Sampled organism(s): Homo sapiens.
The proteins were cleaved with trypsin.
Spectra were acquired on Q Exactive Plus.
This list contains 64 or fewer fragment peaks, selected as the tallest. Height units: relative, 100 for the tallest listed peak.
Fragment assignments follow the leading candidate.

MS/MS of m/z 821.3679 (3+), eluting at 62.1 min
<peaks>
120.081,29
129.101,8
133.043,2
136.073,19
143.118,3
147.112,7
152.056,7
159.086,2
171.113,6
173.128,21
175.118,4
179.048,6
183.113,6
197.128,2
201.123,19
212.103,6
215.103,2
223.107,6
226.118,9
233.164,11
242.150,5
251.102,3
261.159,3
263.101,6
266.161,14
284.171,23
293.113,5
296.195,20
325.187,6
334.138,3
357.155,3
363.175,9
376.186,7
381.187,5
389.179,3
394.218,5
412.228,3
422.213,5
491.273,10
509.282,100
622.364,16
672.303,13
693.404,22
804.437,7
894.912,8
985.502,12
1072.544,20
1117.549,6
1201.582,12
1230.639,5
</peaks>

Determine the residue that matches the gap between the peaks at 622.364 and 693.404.
Observed 71.040, residue mass 71.037, matched to alanine (A).

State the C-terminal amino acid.
That is lysine (K).

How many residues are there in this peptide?
Length: 21 residues.

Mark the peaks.
147.112 y1, 284.171 y2, 412.228 y3, 509.282 y4, 622.364 y5, 693.404 y6, 985.502 y8, 1072.544 y9, 1201.582 y10, 201.123 b2, 129.101 y1-H2O, 266.161 y2-H2O, 394.218 y3-H2O, 491.273 y4-H2O, 804.437 y7-H2O, 894.912 y16-H3PO4^2+, 183.113 b2-H2O, 296.195 b3-H2O, 173.128 a2, 223.107 internal SY-CO, 226.118 internal PQ, 233.164 internal IF-CO, 251.102 internal SY, 261.159 internal IF, 263.101 internal FD, 293.113 internal YE, 334.138 internal FDA, 363.175 internal PQH, 376.186 internal IFD, 120.081 F immonium, 136.073 Y immonium

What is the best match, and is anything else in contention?
* LSIFDANES[Phospho]GFESYEALPQHK	95%

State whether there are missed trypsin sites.
No missed sites.